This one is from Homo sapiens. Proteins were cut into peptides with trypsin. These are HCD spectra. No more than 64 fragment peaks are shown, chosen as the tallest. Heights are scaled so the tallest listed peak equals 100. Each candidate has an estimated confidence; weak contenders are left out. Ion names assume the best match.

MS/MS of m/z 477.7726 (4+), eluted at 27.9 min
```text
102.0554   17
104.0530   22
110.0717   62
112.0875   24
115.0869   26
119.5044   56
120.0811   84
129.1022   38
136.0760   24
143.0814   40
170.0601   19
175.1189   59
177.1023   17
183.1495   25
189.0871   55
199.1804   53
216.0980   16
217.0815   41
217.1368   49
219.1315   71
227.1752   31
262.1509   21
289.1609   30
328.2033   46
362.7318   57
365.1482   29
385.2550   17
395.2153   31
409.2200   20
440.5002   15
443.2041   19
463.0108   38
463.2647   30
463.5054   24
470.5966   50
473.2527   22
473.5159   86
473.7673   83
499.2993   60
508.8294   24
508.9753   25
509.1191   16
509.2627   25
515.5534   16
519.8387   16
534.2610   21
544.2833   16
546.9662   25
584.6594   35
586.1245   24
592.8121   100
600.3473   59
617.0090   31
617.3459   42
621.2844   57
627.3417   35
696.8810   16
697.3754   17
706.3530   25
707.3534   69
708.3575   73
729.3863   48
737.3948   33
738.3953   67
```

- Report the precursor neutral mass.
  The m/z less the proton mass (1.00728), all multiplied by 4, is 1907.061 Da.

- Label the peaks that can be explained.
  592.81 y11²⁺, 473.52 precursor-NH3⁴⁺, 473.77 precursor-NH3⁴⁺+i, 499.30 y5, 175.12 y1, 362.73 b6²⁺, 470.60 b12³⁺, 328.20 y6²⁺, 584.66 y16³⁺, 627.34 b11²⁺, 289.16 y3, 546.97 y15³⁺, 112.09 imm. R-NH3, 136.08 imm. Y, 696.88 b12-NH3²⁺, 544.28 y10²⁺

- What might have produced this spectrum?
  RLLGQRPGPYDRPIGGR
Reliability: near certain
Alternative assignments: none in contention

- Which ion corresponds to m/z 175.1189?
  You are looking at y1 at m/z 175.1189, which corresponds to the last residue (R), charge 1+.

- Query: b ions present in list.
  b6, b11 and b12.

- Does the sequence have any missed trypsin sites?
  It contains 1, located after R1.

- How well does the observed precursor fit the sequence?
  Since the calculated m/z is 477.7723, the error works out to +0.6 ppm.